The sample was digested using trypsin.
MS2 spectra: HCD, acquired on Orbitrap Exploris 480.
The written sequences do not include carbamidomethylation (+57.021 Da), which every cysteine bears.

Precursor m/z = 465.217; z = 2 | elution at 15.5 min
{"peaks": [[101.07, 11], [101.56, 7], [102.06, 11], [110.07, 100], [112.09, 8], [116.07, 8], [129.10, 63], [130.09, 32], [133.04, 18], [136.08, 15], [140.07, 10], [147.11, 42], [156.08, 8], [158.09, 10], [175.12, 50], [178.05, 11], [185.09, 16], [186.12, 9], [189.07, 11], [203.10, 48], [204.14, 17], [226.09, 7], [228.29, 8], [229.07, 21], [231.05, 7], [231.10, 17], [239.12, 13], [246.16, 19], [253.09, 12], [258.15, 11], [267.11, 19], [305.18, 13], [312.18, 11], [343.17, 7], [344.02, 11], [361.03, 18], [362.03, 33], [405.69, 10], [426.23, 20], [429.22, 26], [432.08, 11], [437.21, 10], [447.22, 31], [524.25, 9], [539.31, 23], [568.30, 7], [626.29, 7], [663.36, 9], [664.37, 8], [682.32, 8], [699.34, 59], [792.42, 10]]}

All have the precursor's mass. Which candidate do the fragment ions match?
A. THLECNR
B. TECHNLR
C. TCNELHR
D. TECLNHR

D

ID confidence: very high, 99%
Peak labels: 102.06 imm E | 110.07 imm H | 112.09 imm R-NH3 | 133.04 imm C(cam) | 158.09 y1-NH3 | 175.12 y1 | 203.10 a2 | 231.10 b2 | 312.18 y2 | 405.69 y6-H2O++ | 426.23 y3 | 539.31 y4 | 682.32 y5-NH3 | 699.34 y5